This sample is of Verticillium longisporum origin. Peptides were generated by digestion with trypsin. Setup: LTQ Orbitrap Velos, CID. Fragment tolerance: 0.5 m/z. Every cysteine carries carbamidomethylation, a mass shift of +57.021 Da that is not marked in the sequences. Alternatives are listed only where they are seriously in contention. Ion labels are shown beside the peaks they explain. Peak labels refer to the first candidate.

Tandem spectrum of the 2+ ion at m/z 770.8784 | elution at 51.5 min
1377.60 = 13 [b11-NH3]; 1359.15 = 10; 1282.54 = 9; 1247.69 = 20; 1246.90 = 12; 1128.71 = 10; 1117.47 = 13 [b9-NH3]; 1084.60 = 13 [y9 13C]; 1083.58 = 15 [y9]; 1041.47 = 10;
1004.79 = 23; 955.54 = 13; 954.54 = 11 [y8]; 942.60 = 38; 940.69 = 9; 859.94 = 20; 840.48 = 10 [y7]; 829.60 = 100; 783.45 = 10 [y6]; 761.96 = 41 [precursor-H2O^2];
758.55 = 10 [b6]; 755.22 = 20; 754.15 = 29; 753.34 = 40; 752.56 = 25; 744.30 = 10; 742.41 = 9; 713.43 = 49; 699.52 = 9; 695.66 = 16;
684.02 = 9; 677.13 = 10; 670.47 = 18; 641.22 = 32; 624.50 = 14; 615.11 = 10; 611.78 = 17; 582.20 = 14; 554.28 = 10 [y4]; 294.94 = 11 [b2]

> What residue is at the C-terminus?
Lysine, K.

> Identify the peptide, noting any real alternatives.
1) FFYENGTQFFIK (99%)

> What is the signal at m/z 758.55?
Ion b6 is the peak at m/z 758.55: the first 6 residues (FFYENG), charge 1+.

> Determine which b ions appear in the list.
b2 and b6.

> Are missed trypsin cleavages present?
There are none.